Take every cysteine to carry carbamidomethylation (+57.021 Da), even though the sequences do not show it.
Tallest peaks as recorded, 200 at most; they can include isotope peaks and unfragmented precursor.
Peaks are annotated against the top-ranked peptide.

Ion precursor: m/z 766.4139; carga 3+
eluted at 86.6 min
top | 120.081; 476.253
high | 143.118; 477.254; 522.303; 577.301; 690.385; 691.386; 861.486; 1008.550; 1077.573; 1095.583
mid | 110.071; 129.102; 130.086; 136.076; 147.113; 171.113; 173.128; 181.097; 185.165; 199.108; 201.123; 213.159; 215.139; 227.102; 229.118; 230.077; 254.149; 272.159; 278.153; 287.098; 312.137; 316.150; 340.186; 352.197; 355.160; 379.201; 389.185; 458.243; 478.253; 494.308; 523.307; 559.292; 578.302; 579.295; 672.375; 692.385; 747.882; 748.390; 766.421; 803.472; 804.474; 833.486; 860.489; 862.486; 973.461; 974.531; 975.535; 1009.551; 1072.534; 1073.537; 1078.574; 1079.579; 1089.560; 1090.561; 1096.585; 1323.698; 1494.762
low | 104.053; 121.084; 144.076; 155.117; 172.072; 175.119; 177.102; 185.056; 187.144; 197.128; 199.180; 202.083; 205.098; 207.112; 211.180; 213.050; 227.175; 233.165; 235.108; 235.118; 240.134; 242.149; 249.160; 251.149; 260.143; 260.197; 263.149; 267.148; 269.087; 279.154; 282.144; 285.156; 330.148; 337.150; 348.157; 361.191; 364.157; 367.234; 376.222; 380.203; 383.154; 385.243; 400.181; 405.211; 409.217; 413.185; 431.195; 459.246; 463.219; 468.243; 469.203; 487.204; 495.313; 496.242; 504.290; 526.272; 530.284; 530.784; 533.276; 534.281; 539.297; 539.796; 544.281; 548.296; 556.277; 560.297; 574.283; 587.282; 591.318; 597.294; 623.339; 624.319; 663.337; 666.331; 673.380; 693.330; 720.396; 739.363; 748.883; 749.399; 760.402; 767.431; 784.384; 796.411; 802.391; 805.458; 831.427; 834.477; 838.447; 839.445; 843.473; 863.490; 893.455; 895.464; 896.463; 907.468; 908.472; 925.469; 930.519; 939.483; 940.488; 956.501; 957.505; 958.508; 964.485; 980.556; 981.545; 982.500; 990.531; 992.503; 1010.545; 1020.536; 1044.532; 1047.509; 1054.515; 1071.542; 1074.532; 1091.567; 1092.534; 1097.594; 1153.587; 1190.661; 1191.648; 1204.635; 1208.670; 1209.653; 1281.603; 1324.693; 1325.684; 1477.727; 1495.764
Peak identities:
147.113 y1 +K
278.153 y2 +M
379.201 y3 +T
476.253 y4 +P
577.301 y5 +T
690.385 y6 +L
803.472 y7 +L
860.489 y8 +G
974.531 y9 +N
1089.560 y10 +D
171.113 b2 +GI
272.159 b3 +T
385.243 b4 +L
522.303 b5 +H
861.486 b8 +PEL
1008.550 b9 +F
1095.583 b10 +S
548.296 b10++
1208.670 b11 +I
1323.698 b12 +D
1494.762 b14 +NG
747.882 b14++
129.102 y1-H2O
130.086 y1-NH3
260.143 y2-H2O
361.191 y3-H2O
181.097 y3-H2O++
458.243 y4-H2O
559.292 y5-H2O
672.375 y6-H2O
957.505 y9-NH3
1071.542 y10-H2O
1072.534 y10-NH3
831.427 y15-NH3++
254.149 b3-H2O
367.234 b4-H2O
504.290 b5-H2O
843.473 b8-H2O
990.531 b9-H2O
1077.573 b10-H2O
1190.661 b11-H2O
1477.727 b14-NH3
739.363 b14-NH3++
143.118 a2
494.308 a5
833.486 a8
980.556 a9
760.402 parent-H2O+++
144.076 int(NG-CO)
172.072 int(NG)
173.128 int(SI-CO)
187.144 int(IT-CO)
197.128 int(IT-H2O)
199.108 int(TP)
199.180 int(LL-CO)
201.123 int(SI)
202.083 int(DN-CO)
207.112 int(FS-CO)
215.139 int(IT)
227.102 int(PE)
227.175 int(LL)
229.118 int(ID)
230.077 int(DN)
235.108 int(FS)
235.118 int(HP)
251.149 int(LH)
285.156 int(NGL)
287.098 int(DNG)
312.137 int(PTM-H2O)
316.150 int(SID)
330.148 int(PTM)
340.186 int(PEL)
352.197 int(TLH)
400.181 int(IDNG)
431.195 int(TPTM)
463.219 int(FSID)
574.283 int(PELFS)
104.053 M immonium
110.071 H immonium
120.081 F immonium
121.084 F immonium isotope
279.154 y2 isotope
380.203 y3 isotope
459.246 y4-H2O isotope
477.254 y4 isotope
495.313 a5 isotope
523.307 b5 isotope
560.297 y5-H2O isotope
578.302 y5 isotope
673.380 y6-H2O isotope
691.386 y6 isotope
692.385 y6 2nd isotope
748.390 b14++ isotope
804.474 y7 isotope
862.486 b8 isotope
863.490 b8 2nd isotope
958.508 y9-NH3 isotope
975.535 y9 isotope
1009.551 b9 isotope
1010.545 b9 2nd isotope
1073.537 y10-NH3 isotope
1074.532 y10-NH3 2nd isotope
1078.574 b10-H2O isotope
1079.579 b10-H2O 2nd isotope
1090.561 y10 isotope
1091.567 y10 2nd isotope
1096.585 b10 isotope
1097.594 b10 2nd isotope
1324.693 b12 isotope
1495.764 b14 isotope
Peptide call: GITLHPELFSIDNGLLTPTMK
Reliability: 0.99
Other possibilities: -
Mods: none
Precursor error: +2.7 ppm
Explained intensity: 81%
Source protein: Long-chain-fatty-acid--CoA ligase 1 (ACSL1, P33121)
Protein's organism: Homo sapiens

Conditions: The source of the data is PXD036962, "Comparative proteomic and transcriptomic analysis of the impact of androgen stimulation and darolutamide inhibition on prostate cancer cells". In terms of species, the sample is from Homo sapiens. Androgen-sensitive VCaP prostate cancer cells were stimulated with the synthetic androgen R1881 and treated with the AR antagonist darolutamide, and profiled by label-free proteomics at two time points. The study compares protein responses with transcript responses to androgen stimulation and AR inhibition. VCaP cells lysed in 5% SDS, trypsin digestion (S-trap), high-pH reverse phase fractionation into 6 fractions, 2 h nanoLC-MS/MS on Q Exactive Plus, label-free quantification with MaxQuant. The sample: strain: VCaP; material: prostate cancer cell line. Proteolytic enzyme: trypsin. Run on Q Exactive Plus, fragmented with HCD.